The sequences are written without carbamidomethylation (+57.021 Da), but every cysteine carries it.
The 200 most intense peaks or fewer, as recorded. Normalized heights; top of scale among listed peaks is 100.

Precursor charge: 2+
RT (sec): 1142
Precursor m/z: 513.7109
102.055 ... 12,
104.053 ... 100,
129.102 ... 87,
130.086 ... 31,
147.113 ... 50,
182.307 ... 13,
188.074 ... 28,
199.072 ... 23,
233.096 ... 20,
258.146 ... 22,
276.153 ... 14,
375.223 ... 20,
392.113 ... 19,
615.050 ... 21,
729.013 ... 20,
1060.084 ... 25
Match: M[Oxidation]EDMEVEK
P(correct): 0.95
Molecular formula: C40H67N9O18S2 | Backbone bonds with an ion: 4 of 7 | Measured neutral mass: 1025.407 Da
Interpreted peaks:
- 147.11: y1
- 276.15: y2
- 375.22: y3
- 392.11: b3
- 129.10: y1-H2O
- 130.09: y1-NH3
- 258.15: y2-H2O
- 102.06: immonium E
- 104.05: immonium M

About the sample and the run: The sample: material: cell pellet. Cleavage enzyme: trypsin. The instrument in this experiment was Q Exactive.